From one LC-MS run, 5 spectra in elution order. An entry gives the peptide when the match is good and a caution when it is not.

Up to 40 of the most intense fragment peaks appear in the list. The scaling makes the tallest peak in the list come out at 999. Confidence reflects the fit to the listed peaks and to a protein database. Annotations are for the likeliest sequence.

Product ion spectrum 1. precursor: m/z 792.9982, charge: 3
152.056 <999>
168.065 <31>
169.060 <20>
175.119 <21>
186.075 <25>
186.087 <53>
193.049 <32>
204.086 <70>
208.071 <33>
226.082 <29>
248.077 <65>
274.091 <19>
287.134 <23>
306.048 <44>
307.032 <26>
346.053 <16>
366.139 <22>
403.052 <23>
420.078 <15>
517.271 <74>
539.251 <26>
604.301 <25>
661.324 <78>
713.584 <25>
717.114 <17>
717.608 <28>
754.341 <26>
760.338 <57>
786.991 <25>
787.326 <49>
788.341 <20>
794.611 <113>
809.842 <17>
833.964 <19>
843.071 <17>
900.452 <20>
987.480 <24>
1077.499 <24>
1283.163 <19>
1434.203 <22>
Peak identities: 169.060 -> b2-NH3 | 175.119 -> y1 | 186.087 -> b2 | 287.134 -> b3 | 517.271 -> y5 | 604.301 -> y6 | 661.324 -> y7 | 760.338 -> precursor-H3PO4^3 | 786.991 -> precursor-H2O^3 | 787.326 -> precursor-NH3^3 | 809.842 -> b16-H3PO4^2 | 900.452 -> y10-H3PO4 | 987.480 -> y11-H3PO4
Candidates, best first: {"GQTPNHNQQDGDSGS(ph)LGSPSASR": "favoured", "GQTPNHNQQDGDS(ph)GSLGSPSASR": "outside chance"}

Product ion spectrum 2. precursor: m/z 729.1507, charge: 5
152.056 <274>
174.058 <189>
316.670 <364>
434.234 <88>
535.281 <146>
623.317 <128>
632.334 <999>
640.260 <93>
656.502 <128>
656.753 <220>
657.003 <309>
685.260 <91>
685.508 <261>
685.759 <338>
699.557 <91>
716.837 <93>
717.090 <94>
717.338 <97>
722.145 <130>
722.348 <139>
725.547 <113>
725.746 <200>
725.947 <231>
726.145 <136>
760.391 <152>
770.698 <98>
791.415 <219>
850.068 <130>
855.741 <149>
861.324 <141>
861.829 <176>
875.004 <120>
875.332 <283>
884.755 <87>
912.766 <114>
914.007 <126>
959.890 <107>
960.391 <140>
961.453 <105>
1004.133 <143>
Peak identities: 316.670 -> y6^2 | 434.234 -> y4 | 535.281 -> y5 | 623.317 -> b12^2 | 632.334 -> y6 | 725.547 -> precursor-H2O^5 | 725.746 -> precursor-NH3^5 | 725.947 -> precursor-NH3^5 iso1 | 726.145 -> precursor-NH3^5 iso2 | 760.391 -> y7 | 770.698 -> b21^3 | 791.415 -> b7 | 855.741 -> b24^3 | 884.755 -> b25^3 | 961.453 -> b27^3 | 1004.133 -> b28^3
Candidates, best first: {"TTRPTPHPTGAQTQTTFTTHM(ox)PSASTEQPTATSR": "uncertain", "TTRPTPHPTGAQTQTTFTTHMP(ox)SASTEQPTATSR": "outside chance"}

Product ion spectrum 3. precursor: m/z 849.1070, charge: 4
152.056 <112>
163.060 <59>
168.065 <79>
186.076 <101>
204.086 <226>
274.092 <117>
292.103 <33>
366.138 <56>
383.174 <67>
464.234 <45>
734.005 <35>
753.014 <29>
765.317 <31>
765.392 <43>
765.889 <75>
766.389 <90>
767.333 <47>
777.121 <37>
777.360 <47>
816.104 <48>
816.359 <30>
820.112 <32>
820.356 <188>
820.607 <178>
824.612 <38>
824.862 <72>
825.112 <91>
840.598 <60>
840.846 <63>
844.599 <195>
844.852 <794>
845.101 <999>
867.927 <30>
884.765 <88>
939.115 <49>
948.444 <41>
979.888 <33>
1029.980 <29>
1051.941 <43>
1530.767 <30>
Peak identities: 464.234 -> y4 | 765.317 -> y14^2 | 767.333 -> y7 | 824.612 -> precursor-H3PO4^4 | 824.862 -> precursor-H3PO4^4 iso1 | 825.112 -> precursor-H3PO4^4 iso2 | 844.599 -> precursor-H2O^4 | 844.852 -> precursor-NH3^4 | 845.101 -> precursor-NH3^4 iso1 | 1051.941 -> y19^2
Candidates, best first: {"QMS(ph)VKGDGGITHSEEIN(deam)GKDSSC(cam)QTSDSTEK": "uncertain"}

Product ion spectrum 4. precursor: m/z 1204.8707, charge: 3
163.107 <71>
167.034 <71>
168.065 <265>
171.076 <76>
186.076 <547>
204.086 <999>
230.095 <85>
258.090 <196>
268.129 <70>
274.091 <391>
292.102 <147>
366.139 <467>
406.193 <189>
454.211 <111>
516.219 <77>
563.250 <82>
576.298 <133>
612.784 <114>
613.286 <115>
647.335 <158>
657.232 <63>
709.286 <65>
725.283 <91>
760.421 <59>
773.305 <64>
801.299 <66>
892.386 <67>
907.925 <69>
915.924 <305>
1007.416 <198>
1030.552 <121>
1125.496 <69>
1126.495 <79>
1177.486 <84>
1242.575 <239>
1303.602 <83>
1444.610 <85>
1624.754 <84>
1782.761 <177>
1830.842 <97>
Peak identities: no assignments
Candidates, best first: unidentified

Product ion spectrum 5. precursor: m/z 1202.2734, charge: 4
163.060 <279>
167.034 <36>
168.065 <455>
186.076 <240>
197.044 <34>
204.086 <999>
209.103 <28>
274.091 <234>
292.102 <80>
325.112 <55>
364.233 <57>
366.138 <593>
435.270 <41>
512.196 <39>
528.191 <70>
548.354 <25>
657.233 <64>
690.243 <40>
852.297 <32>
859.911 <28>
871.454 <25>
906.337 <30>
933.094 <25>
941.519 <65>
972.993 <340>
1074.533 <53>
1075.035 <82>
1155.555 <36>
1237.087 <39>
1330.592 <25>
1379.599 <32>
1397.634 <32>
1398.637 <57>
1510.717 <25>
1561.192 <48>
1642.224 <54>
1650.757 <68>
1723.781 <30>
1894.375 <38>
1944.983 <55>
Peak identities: no assignments
Candidates, best first: not identified

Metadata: Protease used: trypsin. Fragmentation = HCD.